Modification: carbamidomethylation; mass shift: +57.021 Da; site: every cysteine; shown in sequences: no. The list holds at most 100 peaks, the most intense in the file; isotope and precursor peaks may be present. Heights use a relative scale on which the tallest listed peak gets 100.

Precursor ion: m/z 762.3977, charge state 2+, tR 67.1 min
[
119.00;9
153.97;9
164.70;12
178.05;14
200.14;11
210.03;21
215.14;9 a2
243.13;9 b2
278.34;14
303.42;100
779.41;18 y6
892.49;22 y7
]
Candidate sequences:
* LEFGNALETFVQR: 90%
Modified residues: none | Elemental formula: C69H106N18O21 | Monoisotopic mass: 1522.7780 Da | Explained intensity: 23% | Protein's organism: Drosophila virilis | Stretches of unproven order: L1-E2, F3-A6, E8-R13

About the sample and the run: Source species: Drosophila virilis. Proteins were proteolysed with trypsin. How were the spectra acquired? On Q Exactive HF, using HCD.